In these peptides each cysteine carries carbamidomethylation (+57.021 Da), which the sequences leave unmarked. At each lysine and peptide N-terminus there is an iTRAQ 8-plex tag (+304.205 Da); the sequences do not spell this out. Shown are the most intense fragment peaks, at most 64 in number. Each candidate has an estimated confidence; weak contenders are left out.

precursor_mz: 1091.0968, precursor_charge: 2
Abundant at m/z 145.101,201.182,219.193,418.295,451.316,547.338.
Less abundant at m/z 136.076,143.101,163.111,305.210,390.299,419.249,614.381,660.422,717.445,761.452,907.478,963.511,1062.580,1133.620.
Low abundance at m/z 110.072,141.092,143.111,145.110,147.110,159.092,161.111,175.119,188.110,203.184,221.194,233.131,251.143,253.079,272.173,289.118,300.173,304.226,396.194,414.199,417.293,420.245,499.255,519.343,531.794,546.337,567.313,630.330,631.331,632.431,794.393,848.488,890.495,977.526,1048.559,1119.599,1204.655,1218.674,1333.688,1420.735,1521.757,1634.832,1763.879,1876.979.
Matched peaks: {"451.316": "y1", "614.381": "y2", "761.452": "y3", "890.495": "y4", "977.526": "y5", "1048.559": "y6", "1119.599": "y7", "1218.674": "y8", "1333.688": "y9", "1521.757": "y11", "1634.832": "y12", "1763.879": "y13", "418.295": "b1", "547.338": "b2", "660.422": "b3", "717.445": "b4", "848.488": "b5", "963.511": "b6", "1062.580": "b7", "1133.620": "b8", "1204.655": "b9", "1420.735": "b11", "390.299": "a1", "519.343": "a2", "632.431": "a3", "136.076": "immonium Y", "305.210": "tag ion"}
Ranking: {"IEIGMDVAASEFYK": "90%"}
Chemical formula: C85[13C]14H157N21[15N]2O29S
Monoisotopic mass: 2180.1649 Da
Intensity explained: 53%
Backbone bonds with an ion: 13 of 13
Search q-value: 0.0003
Measured neutral mass: 2180.179 Da
Stretches of unproven order: none

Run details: Sample from Penaeus vannamei. Digestion was done with trypsin. Run on Q Exactive HF.